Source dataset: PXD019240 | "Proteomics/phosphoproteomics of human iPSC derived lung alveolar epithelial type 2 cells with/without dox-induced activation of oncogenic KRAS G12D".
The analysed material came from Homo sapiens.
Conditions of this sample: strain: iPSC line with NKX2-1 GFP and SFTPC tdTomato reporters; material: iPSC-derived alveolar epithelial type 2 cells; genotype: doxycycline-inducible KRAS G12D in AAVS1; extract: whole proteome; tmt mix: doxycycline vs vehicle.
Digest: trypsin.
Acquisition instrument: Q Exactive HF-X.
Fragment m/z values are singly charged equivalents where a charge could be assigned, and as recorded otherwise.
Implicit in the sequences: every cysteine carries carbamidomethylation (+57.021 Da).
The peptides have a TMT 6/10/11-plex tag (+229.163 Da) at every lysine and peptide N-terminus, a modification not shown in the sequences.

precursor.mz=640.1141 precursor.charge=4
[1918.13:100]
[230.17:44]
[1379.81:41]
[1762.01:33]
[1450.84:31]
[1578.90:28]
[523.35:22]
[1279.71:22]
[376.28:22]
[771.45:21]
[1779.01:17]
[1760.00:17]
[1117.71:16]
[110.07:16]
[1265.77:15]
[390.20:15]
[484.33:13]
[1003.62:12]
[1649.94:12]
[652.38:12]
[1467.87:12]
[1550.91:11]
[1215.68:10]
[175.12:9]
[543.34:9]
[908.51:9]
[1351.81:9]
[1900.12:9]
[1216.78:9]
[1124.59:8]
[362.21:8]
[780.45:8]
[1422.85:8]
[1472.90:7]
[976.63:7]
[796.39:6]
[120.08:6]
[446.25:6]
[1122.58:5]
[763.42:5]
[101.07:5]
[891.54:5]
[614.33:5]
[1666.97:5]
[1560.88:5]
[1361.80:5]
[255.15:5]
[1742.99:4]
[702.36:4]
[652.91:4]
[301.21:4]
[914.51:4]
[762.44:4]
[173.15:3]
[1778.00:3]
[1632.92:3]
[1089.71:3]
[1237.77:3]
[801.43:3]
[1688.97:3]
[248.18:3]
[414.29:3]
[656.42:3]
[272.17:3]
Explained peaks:
* 230.17 = intact tag
* 1379.81 = b8
* 1450.84 = b9
* 1578.90 = b10
* 523.35 = y2
* 376.28 = y1
* 771.45 = b5
* 1760.00 = b12-H2O
* 110.07 = imm. H
* 1265.77 = b7
* 1649.94 = b11
* 652.38 = y3
* 1550.91 = a10
* 543.34 = b3
* 908.51 = b6
* 1351.81 = a8
* 780.45 = y4
* 1422.85 = a9
* 120.08 = imm. F
* 446.25 = y5-NH3++
* 763.42 = y4-NH3
* 101.07 = imm. Q
* 1560.88 = b10-H2O
* 1361.80 = b8-H2O
* 301.21 = b1
* 762.44 = y4-H2O
* 1778.00 = b12
* 1632.92 = b11-NH3
* 1237.77 = a7
* 414.29 = b2
* 656.42 = b4
Best match: ALELDHKNAQAQQEFK (0.99)
Modified residues: only the fixed ones | Precursor error: +0.2 ppm | Intensity explained: 51% | Cleavages seen: 15 of 15 | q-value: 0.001 | Taxon: Homo sapiens | Observed mass: 2556.427 Da